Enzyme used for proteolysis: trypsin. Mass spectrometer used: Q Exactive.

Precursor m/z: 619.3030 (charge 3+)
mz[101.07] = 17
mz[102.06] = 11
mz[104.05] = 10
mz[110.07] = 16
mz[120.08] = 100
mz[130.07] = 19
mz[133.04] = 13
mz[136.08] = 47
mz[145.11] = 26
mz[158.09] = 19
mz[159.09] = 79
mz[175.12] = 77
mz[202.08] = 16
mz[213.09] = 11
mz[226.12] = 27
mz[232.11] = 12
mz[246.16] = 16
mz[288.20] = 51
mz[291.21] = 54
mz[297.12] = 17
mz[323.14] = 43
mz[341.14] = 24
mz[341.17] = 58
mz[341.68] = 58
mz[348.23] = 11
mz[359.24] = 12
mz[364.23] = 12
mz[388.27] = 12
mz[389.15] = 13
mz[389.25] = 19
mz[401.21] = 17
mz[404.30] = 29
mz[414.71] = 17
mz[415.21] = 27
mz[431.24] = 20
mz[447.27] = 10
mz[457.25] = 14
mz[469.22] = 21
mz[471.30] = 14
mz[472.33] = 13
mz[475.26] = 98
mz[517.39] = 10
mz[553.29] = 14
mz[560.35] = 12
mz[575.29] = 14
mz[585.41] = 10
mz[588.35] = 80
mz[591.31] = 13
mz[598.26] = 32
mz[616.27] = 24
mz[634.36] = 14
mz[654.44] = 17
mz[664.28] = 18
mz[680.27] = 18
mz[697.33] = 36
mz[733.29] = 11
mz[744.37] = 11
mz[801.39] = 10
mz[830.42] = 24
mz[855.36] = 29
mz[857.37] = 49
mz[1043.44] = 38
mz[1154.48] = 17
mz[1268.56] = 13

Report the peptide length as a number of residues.
A total of 13 residues.

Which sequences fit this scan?
(itraq4)-TTQIPQWC(cam)VEYMR (firm, 99%)

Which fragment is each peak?
b3 475.26, b4 588.35, W immonium 159.09, y1 175.12, y6 857.37, Y immonium 136.08, y7 1043.44, y5 697.33, y4 598.26, tag ion 145.11, y3 469.22, y1-NH3 158.09, y8-NH3 1154.48, Q immonium 101.07, b1 246.16, b3-H2O 457.25, int C(cam)VE 389.15, C(cam) immonium 133.04, y9 1268.56, a4 560.35, E immonium 102.06, a3 447.27, M immonium 104.05

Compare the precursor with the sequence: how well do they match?
The calculated value is m/z 619.3032, and the resulting error is -0.4 ppm.